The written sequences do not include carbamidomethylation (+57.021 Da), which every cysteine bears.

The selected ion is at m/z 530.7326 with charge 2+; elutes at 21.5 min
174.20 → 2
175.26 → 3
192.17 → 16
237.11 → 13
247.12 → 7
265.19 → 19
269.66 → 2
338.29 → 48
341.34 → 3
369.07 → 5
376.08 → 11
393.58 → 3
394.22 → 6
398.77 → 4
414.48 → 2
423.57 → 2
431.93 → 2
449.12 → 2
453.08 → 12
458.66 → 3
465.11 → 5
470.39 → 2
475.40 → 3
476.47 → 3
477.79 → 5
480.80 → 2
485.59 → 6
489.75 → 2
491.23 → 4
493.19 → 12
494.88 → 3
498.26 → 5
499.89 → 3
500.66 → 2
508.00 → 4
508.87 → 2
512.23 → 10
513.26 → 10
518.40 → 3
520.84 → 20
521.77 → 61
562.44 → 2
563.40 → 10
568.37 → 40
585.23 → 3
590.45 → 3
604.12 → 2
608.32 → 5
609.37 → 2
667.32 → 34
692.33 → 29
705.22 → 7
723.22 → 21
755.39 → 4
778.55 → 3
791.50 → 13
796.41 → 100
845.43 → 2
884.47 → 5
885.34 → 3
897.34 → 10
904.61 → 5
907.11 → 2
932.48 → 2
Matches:
1) YTEVDDYR | firm, 99%
Modifications: none; Formula: C46H65N11O18; Theoretical neutral mass: 1059.4509 Da
Fragment matches:
  175.26 y1
  338.29 y2
  453.08 y3
  568.37 y4
  667.32 y5
  796.41 y6
  398.77 y6²⁺
  897.34 y7
  265.19 b2
  394.22 b3
  493.19 b4
  608.32 b5
  723.22 b6
  247.12 b2-H2O
  376.08 b3-H2O
  475.40 b4-H2O
  705.22 b6-H2O
  237.11 a2
  521.77 p-H2O²⁺
  609.37 b5 13C

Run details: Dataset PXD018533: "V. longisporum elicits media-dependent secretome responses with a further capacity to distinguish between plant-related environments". Taxonomy: Verticillium longisporum. Recorded for this sample: strain: Vl43; material: culture supernatant (exoproteome); medium: simulated xylem medium; time: 4 days in test medium after 4 days pre-culture. The proteins had been digested by trypsin. Instrument and fragmentation method: LTQ Orbitrap Velos, CID. Fragments were measured at unit resolution, so match them within 0.5 m/z.